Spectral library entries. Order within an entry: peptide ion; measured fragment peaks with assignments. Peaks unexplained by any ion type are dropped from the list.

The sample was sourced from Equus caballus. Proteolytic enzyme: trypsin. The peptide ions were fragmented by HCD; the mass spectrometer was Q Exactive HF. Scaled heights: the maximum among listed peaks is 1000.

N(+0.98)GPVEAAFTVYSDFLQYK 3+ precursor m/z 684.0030
147.114 147 y1;
169.134 215 internal-PV-CO;
173.130 157 internal-TV-CO;
197.129 82 internal-PV;
201.125 71 internal-TV;
223.109 141 internal-YS-CO;
242.151 108 internal-LQ;
251.104 84 internal-YS;
252.099 119 b3-H2O;
263.104 82 internal-DF;
310.178 338 y2;
326.173 135 internal-PVE;
341.184 137 y5-NH3++;
348.120 66 internal-YSD-H2O;
350.136 220 internal-SDF;
366.131 130 internal-YSD;
369.178 116 b4;
376.189 70 internal-DFL;
389.220 74 internal-FLQ;
397.209 127 internal-PVEA;
420.227 190 y3-H2O;
421.211 249 y3-NH3;
438.237 271 y3;
463.221 120 internal-SDFL;
468.248 121 internal-PVEAA;
480.208 64 b5-H2O;
498.220 159 b5;
569.258 236 b6;
612.298 65 a7;
622.286 123 b7-H2O;
640.297 388 b7;
698.388 416 y5;
769.355 76 b8-H2O;
787.363 251 b8;
813.417 441 y6;
870.404 492 b9-H2O;
888.412 198 b9;
900.450 980 y7;
969.470 214 b10-H2O;
1045.502 91 y8-H2O;
1063.514 1000 y8;
1162.586 147 y9
Confidence: confident

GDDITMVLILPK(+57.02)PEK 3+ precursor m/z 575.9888
129.103 211 y1-H2O;
130.087 111 y1-NH3;
145.062 209 a2;
147.113 233 y1;
173.057 446 b2;
288.084 555 b3;
332.165 328 internal-TMV;
344.203 131 internal-MVL;
373.214 417 y3;
396.262 102 internal-LPK(+57.02);
509.271 106 internal-PK(+57.02)PE;
558.332 168 y4;
655.381 1000 y5;
768.465 519 y6;
881.549 415 y7;
994.634 451 y8;
1093.703 185 y9
Confidence: probable